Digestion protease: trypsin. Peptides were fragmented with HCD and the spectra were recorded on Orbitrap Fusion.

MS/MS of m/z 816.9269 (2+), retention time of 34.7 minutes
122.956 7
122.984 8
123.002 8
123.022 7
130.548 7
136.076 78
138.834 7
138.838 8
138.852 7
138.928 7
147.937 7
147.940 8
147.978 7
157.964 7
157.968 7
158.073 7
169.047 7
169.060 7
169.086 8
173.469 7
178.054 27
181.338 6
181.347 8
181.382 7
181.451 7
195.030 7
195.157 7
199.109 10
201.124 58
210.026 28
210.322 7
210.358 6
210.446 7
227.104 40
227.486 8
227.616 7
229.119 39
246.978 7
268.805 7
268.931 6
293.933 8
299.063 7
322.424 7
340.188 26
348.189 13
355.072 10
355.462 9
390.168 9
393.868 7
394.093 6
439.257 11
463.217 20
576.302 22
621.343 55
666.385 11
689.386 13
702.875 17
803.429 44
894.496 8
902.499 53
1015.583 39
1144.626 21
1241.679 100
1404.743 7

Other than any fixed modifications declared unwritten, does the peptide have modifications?
None.

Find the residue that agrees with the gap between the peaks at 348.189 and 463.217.
The step is 115.028; aspartate (D) has residue mass 115.027 and matches it.

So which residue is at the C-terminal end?
That is lysine (K).

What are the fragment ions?
imm. Y at 136.076, internal PE-CO at 199.109, a2 at 201.124, internal PE at 227.104, b2 at 229.119, internal PEI at 340.188, y3 at 348.189, internal YPE at 390.168, internal PEIV at 439.257, y4 at 463.217, y5 at 576.302, y11 2+ at 621.343, internal PEIVNL at 666.385, y6 at 689.386, y12 2+ at 702.875, y7 at 803.429, y8 at 902.499, y9 at 1015.583, y10 at 1144.626, y11 at 1241.679, y12 at 1404.743

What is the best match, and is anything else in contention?
- DIYPEIVNLLDNSK, 99%